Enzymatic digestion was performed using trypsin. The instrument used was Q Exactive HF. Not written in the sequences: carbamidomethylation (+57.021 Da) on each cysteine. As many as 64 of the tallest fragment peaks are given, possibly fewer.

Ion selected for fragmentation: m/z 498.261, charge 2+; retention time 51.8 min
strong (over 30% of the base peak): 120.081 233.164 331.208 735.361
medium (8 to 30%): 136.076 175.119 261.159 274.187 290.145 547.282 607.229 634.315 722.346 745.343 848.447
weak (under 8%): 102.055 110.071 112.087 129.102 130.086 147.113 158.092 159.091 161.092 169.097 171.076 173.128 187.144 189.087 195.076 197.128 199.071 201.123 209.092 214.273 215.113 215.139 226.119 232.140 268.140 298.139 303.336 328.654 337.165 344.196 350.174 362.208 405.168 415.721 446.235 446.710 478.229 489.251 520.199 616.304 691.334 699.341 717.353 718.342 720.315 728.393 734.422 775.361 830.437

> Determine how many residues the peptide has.
9 amino acid residues.

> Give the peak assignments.
175.12,y1 +R
232.14,y2 +G
331.21,y3 +V
446.24,y4 +D
547.28,y5 +T
634.32,y6 +S
735.36,y7 +T
848.45,y8 +L
261.16,b2 +FL
362.21,b3 +T
158.09,y1-NH3
215.11,y2-NH3
616.30,y6-H2O
717.35,y7-H2O
718.34,y7-NH3
830.44,y8-H2O
415.72,y8-H2O++
344.20,b3-H2O
233.16,a2
489.25,precursor-H2O++
161.09,internal TS-CO
171.08,internal TS-H2O
187.14,internal LT-CO
189.09,internal TS
197.13,internal LT-H2O
215.14,internal LT
112.09,imm R-NH3
120.08,imm F

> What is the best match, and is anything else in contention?
  FLTSTDVGR (prob. 99%)
Looks chimeric with: SKDFPAEISDDDR (3+), giving y2 290.15, b4 478.23, y4 520.20, y5 607.23, y6 720.32, b7 775.36